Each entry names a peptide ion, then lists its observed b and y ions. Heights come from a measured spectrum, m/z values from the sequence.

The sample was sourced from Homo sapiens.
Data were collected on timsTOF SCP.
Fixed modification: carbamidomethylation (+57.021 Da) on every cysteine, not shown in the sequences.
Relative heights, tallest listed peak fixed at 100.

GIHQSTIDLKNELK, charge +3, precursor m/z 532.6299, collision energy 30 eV
260.20	44	y2+
308.17	54	b3+
316.19	54	y5++
372.73	52	y6++
389.24	44	y3+
426.71	39	b8++
430.25	51	y7++
436.23	37	b4+
483.26	27	b9++
486.79	68	y8++
503.28	100	y4+
523.26	47	b5+
580.83	48	y10++
604.33	49	b11++
624.31	33	b6+
631.38	60	y5+
644.86	49	y11++
713.39	69	y12++
725.39	27	b13++
737.39	18	b7+
744.46	40	y6+
852.42	42	b8+
859.49	46	y7+
965.51	29	b9+
972.57	10	y8+

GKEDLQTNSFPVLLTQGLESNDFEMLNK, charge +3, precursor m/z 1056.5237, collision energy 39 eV
261.16	68	y2+
374.24	59	y3+
505.28	73	y4+
543.28	49	b5+
634.32	49	y5+
658.83	75	b12++
715.37	99	b13++
762.85	100	y13++
781.39	50	y6+
813.38	70	y14++
822.44	72	b15++
869.92	81	y15++
886.43	62	b8+
886.46	75	b16++
896.42	72	y7+
914.98	45	b17++
926.46	67	y16++
971.52	63	b18++
973.46	15	b9+
1010.46	34	y8+
1024.52	44	y18++
1036.04	89	b19++
1079.55	86	b20++
1097.49	30	y9+
1120.53	29	b10+
1217.58	19	b11+
1226.54	22	y10+

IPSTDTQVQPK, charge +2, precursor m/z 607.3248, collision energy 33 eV
244.17	90	y2+
372.22	100	y3+
471.29	49	y4+
514.25	60	b5+
599.35	45	y5+
615.30	49	b6+
700.40	68	y6+
743.36	35	b7+
815.43	17	y7+
842.43	51	b8+
916.47	29	y8+
970.48	47	b9+
1003.51	55	y9+
1100.56	6	y10+

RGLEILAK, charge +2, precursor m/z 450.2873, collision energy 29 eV
218.15	6	y2+
327.21	24	b3+
331.23	22	y3+
444.32	31	y4+
456.26	100	b4+
569.34	51	b5+
682.42	15	b6+
743.47	5	y7+
753.46	27	b7+

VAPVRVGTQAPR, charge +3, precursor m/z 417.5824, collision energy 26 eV
272.17	14	y2+
343.21	25	y3+
442.76	29	y8++
471.27	30	y4+
492.29	61	y9++
523.34	19	b5+
540.82	100	y10++
572.32	12	y5+
576.34	52	y11++
629.34	7	y6+
728.40	23	y7+

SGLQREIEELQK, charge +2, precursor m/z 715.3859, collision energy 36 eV
258.14	95	b3+
275.17	100	y2+
388.26	32	y3+
517.30	45	y4+
542.30	53	b5+
646.34	48	y5+
671.35	18	b6+
759.42	38	y6+
784.43	38	b7+
888.47	62	y7+
913.47	50	b8+
1042.52	47	b9+
1155.60	87	b10+
1283.66	45	b11+

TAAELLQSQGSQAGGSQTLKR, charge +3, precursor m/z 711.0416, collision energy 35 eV
303.21	33	y2+
373.17	68	b4+
416.30	31	y3+
459.26	21	y9++
486.26	48	b5+
517.35	41	y4+
523.29	31	y10++
595.32	56	y12++
599.34	25	b6+
645.40	21	y5+
702.86	44	y14++
766.89	40	y15++
814.43	33	b8+
823.43	68	y16++
846.48	44	y8+
879.98	100	y17++
917.52	28	y9+
944.50	32	y18++
980.02	55	y19++
1015.53	33	y20++
1045.57	18	y10+
1132.61	19	y11+
1189.63	25	y12+

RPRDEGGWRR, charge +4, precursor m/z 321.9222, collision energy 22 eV
254.16	58	b2+
263.15	73	b4++
316.17	81	y5++
327.67	63	b5++
331.22	5	y2+
380.70	56	y6++
438.21	49	y7++
477.73	59	b8++
516.26	100	y8++
631.34	39	y5+
760.38	64	y6+

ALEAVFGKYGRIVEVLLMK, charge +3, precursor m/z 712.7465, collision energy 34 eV
314.17	57	b3+
385.21	94	b4+
391.24	65	y3+
484.28	74	b5+
504.32	88	y4+
631.34	44	b6+
816.96	7	b15++
826.98	53	y14++
912.03	100	y16++
976.56	42	y17++

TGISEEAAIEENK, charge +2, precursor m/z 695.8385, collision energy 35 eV
272.16	36	b3+
359.19	65	b4+
390.20	31	y3+
488.24	39	b5+
519.24	100	y4+
617.28	39	b6+
632.32	38	y5+
688.31	27	b7+
703.36	37	y6+
759.35	47	b8+
774.40	60	y7+
872.44	3	b9+
903.44	27	y8+
1001.48	4	b10+
1032.48	36	y9+
1119.52	48	y10+

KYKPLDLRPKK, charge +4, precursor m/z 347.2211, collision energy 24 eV
321.23	59	y5++
372.26	42	y3+
420.26	46	b3+
435.28	100	y7++
483.81	44	y8++
528.36	65	y4+
641.45	64	y5+
756.47	41	y6+
869.56	66	y7+

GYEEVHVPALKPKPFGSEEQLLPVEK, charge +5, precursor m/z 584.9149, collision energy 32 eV
276.16	74	y2+
375.22	36	y3+
472.28	100	y4+
479.18	50	b4+
585.36	57	y5+
586.31	56	y10++
698.44	36	y6+
715.30	24	b6+
814.37	33	b7+
875.47	52	b16++
982.46	14	b9+

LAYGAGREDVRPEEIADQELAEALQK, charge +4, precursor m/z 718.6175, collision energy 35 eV
459.29	96	y4+
588.34	48	y5+
659.37	87	y6+
772.46	29	y7+
828.92	84	b15++
864.44	77	b16++
901.50	26	y8+
921.95	100	b17++
933.44	54	b9+
985.98	90	b18++
1029.56	25	y9+
1050.50	64	b19++

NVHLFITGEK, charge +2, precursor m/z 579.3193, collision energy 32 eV
333.18	72	y3+
351.18	67	b3+
434.22	47	y4+
464.26	38	b4+
547.31	60	y5+
611.33	40	b5+
694.38	100	y6+
807.46	51	y7+
825.46	40	b7+
944.52	40	y8+
1011.53	44	b9+
1043.59	34	y9+